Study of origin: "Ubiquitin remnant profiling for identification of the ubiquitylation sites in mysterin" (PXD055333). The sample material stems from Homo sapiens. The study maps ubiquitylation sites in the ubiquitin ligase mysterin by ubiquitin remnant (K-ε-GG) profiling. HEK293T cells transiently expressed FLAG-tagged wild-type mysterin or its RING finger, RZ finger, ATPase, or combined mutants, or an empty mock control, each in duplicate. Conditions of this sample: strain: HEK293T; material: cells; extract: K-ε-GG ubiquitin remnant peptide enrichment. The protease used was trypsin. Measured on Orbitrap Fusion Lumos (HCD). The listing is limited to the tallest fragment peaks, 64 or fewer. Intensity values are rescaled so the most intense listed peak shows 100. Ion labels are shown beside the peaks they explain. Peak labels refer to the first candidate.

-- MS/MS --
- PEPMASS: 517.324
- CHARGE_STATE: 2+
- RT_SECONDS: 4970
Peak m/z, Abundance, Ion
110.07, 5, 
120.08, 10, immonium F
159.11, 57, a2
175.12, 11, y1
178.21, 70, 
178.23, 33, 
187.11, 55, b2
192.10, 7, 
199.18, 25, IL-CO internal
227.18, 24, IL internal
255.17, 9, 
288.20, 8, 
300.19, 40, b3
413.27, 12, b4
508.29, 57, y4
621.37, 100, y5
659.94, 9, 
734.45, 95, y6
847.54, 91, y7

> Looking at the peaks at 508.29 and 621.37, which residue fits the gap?
gap=113.08; residue=leucine or isoleucine (L/I); residue mass=113.08

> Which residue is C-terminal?
The residue is arginine (R).

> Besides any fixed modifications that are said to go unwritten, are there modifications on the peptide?
Modifications to report: none.

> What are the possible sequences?
SVILIFSVR
Estimated probability: 99%

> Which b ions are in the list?
b2, b3 and b4.